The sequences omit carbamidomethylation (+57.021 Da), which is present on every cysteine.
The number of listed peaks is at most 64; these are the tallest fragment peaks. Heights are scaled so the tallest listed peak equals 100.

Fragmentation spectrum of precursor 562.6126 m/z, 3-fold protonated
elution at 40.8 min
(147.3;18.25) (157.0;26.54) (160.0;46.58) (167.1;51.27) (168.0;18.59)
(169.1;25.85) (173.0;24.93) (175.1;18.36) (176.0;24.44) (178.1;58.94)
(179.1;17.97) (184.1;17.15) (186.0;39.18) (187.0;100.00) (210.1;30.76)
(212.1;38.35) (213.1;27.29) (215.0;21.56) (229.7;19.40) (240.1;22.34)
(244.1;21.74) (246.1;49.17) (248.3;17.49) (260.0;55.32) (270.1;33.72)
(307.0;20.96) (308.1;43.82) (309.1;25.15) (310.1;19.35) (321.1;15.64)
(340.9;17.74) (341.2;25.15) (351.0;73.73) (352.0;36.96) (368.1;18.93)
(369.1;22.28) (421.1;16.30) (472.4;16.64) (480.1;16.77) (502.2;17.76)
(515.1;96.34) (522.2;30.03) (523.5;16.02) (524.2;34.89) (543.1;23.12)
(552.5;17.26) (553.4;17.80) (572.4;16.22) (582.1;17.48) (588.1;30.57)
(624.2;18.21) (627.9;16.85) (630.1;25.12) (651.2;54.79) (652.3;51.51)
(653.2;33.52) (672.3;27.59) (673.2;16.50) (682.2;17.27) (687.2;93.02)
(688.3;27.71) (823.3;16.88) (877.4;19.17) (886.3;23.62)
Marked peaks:
246.1: y2 +VK
229.7: y4++ +PD
515.1: y5 +G
630.1: y6 +D
687.2: y7 +G
215.0: b2 +DV
886.3: b8
682.2: b6-H2O
187.0: a2
672.3: y13++ or a6
688.3: y7 isotope
Top hit: DVEKVEGELGDGPDVK (99%)
Modifications: none | Molecular formula: C71H116N18O29 | Residues whose order the peaks leave open: D1-V2, E3-E8, P13-D14, V15-K16

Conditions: Digestion protease: trypsin. Fragment ions were generated by HCD. Fragment masses are of low resolution, good to about 0.5 m/z.